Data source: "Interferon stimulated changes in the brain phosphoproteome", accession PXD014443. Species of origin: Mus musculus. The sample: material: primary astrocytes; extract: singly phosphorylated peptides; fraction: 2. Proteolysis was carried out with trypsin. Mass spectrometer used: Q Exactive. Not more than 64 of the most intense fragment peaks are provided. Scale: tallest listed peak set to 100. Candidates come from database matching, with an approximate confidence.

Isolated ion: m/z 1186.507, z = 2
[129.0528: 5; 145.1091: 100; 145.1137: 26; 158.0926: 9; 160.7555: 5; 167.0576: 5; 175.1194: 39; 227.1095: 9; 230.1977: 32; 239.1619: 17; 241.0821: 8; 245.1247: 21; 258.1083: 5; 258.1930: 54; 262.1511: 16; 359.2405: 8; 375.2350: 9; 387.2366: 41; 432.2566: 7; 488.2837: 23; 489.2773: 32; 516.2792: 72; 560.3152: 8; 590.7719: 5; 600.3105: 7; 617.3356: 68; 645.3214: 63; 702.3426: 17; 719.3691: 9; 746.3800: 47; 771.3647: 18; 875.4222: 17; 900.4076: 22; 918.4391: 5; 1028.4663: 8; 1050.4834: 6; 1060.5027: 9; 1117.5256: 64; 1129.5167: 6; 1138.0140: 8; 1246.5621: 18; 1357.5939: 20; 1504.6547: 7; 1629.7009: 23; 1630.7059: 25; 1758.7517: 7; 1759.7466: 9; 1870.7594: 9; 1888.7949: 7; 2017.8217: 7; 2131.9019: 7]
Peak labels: 145.1091 (intact tag), 516.2792 (b3), 617.3356 (y7), 1117.5256 (y12), 645.3214 (b4), 258.1930 (b1), 746.3800 (y8), 387.2366 (b2), 175.1194 (y1), 230.1977 (a1), 489.2773 (y5), 1630.7059 (y17-H3PO4 13C), 488.2837 (a3), 1629.7009 (y17-H3PO4), 900.4076 (b7-H3PO4), 245.1247 (y2-NH3), 1357.5939 (y14-NH3), 771.3647 (b6-H3PO4), 1246.5621 (y13), 702.3426 (b5), 875.4222 (y9), 262.1511 (y2), 158.0926 (y1-NH3), 1060.5027 (y11), 1759.7466 (y18-H3PO4 13C), 375.2350 (y3), 359.2405 (a2), 1028.4663 (b8-H3PO4), 560.3152 (y6), 600.3105 (y7-NH3), 1758.7517 (y18-H3PO4), 432.2566 (y4), 258.1083 (EQ internal)
Leading candidate: [+144.1021]-IEEEGS[+79.9663]EQEGGQEEGAGGLSR, probability 99%
Mods: an iTRAQ 4-plex tag on the N-terminus and phosphorylation on S6
Elemental formula: C88[13C]3H147N27[15N]O44P
Monoisotopic mass: 2370.9935 Da
Backbone bonds with an ion: 17 of 20
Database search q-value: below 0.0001
Protein's organism: Mus musculus
Observed mass: 2370.999 Da
Order not fixed by the main ion series: S6-Q8, G11-Q12